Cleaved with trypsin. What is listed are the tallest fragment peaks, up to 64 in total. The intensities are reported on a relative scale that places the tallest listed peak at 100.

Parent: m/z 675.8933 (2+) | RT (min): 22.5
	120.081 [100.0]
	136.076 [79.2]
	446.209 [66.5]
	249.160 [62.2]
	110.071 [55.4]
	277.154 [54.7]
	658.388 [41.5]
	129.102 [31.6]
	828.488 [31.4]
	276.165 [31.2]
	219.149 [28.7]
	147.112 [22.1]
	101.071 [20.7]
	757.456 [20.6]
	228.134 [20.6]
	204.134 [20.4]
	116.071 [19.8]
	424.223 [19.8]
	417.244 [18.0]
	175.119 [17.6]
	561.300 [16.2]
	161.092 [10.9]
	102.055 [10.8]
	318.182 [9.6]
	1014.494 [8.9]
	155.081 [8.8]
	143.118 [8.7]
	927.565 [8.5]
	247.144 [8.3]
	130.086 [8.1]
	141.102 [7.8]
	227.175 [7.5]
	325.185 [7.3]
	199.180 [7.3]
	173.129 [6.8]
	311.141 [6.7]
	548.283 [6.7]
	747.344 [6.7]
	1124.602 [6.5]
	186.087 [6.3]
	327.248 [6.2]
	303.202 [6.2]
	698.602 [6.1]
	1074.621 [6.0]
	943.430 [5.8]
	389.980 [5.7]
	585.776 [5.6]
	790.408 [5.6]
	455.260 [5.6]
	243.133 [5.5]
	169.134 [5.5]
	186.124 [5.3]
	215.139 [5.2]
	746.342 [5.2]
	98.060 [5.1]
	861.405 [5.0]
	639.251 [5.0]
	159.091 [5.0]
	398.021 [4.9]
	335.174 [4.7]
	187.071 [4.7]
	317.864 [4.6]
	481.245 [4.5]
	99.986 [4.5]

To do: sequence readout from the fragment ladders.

The precursor appears at m/z 675.8933 with charge 2+; its neutral mass is 1349.772 Da.

From a start of water plus a proton (19.018), the y ions read from the C-terminal end:
y1 147.112: +128.094 = K
y2 204.134: +57.022 = G
y3 303.202: +99.068 = V
y4 417.244: +114.042 = N
y(n) 658.388: +241.144 = possibly L/I + Q (order not shown)
y(n) 757.456: +99.068 = V
y(n) 828.488: +71.032 = A
y(n) 927.565: +99.077 = V
y(n) 1074.621: +147.056 = F
The gap from the last y ion to the whole peptide (MH+) is 276.16, which corresponds to possibly L/I + Y (order not shown)

b-ion series, N-terminus onward, starting at 1.007 (a proton):
b2 277.154: +276.147 = possibly L/I + Y (order not shown)
b3 424.223: +147.069 = F

Reading, N- to C-terminus: (276.147 Da)FVAV(241.144 Da)NVGK (unresolved stretches are given as masses).

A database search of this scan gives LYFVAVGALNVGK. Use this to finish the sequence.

- LY: calculated 276.147, observed 276.147
- GAL: calculated 241.143, observed 241.144
Total: 1349.771 Da calculated, 1349.772 Da from the precursor.

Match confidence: 99%
Matched peaks: y1+ = 147.112; y2+ = 204.134; y3+ = 303.202; y4+ = 417.244; y7+ = 658.388; y8+ = 757.456; y9+ = 828.488; y10+ = 927.565; y11+ = 1074.621; b2+ = 277.154; b3+ = 424.223; y1-H2O+ = 129.102; y1-NH3+ = 130.086; y2-H2O+ = 186.124; a2+ = 249.160; int FV-CO = 219.149; int LN = 228.134; int FV = 247.144; int YF = 311.141; int FVA = 318.182; int YFVA = 481.245; Imm-F = 120.081; Imm-Y = 136.076